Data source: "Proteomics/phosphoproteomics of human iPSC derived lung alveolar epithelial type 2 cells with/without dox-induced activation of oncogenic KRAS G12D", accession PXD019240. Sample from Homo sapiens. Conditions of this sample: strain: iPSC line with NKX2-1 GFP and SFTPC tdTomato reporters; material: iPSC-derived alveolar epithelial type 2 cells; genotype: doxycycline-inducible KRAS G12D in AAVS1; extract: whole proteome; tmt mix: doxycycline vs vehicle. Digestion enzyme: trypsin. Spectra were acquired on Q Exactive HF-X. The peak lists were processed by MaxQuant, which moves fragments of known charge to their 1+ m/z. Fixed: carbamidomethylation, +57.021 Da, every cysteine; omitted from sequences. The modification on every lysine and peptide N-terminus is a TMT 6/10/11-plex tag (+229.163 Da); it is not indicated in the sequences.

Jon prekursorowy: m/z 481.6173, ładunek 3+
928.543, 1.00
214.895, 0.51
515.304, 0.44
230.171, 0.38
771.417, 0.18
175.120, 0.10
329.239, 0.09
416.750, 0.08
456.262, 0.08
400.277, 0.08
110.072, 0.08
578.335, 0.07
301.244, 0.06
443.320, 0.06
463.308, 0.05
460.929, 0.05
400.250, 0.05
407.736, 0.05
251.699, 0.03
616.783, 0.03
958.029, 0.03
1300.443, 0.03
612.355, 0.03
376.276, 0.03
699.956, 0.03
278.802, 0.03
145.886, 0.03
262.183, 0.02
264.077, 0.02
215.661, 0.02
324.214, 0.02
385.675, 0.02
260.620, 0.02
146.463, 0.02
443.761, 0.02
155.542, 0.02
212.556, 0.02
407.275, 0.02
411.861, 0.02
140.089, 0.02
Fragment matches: y1 376.28, y2 463.31, y3 578.34, y6 928.54, b1 329.24, b2 400.28, b3 515.30, b4 612.36, y5-NH3²⁺ 407.74, y6-NH3²⁺ 456.26, a1 301.24, cleaved tag 230.17
Peptide matches:
- VADPPRDSK	0.99
Modifications: only the fixed ones | Formula: C57[13C]8H109N15[15N]2O19 | Theoretical neutral mass: 1441.8295 Da | Error: +0.4 ppm | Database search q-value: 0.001 | Protein match: Neutral amino acid transporter B(0) (SLC1A5, Q15758) | Position in protein: 2-10 | Precursor neutral mass: 1441.830 Da | Order not fixed by the main ion series: P5-R6